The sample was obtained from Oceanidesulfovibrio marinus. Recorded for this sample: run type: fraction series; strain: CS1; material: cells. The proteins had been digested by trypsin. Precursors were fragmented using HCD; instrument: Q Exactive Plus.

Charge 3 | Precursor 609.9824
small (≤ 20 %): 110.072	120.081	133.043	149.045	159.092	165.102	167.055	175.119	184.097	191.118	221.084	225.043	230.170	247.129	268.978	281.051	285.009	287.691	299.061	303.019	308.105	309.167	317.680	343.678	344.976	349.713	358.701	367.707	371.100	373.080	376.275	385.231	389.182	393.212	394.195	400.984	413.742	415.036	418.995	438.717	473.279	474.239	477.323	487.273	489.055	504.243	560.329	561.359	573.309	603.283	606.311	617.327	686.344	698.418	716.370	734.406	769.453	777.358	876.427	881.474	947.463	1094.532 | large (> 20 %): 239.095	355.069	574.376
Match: [+229.1629]-GC[+57.0215]GLC[+57.0215]VAFC[+57.0215]PTK[+229.1629]
Confidence: 0.99
PTMs: a TMT 6/10/11-plex tag on the N-terminus, carbamidomethylation on C2, carbamidomethylation on C5, carbamidomethylation on C9 and a TMT 6/10/11-plex tag on K12
Calculated monoisotopic mass: 1826.9247 Da
Precursor error: +0.4 ppm
Matched intensity: 26%
Backbone bonds with an ion: 9 of 11
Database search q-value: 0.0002
From protein: 4Fe-4S dicluster domain-containing protein (DQK91_11450, A0A6P1ZG79)
Position in protein: 19-30
Observed mass: 1826.925 Da
Interpreted peaks: 120.081 [Imm-F] | 133.043 [Imm-C(cam)] | 230.170 [cleaved tag] | 287.691 [y3++] | 358.701 [y4-H2O++] | 367.707 [y4++] | 376.275 [y1] | 477.323 [y2] | 504.243 [b3] | 574.376 [y3] | 606.311 [y8++] | 617.327 [b4] | 734.406 [y4] | 777.358 [b5] | 876.427 [b6] | 881.474 [y5] | 947.463 [b7] | 1094.532 [b8]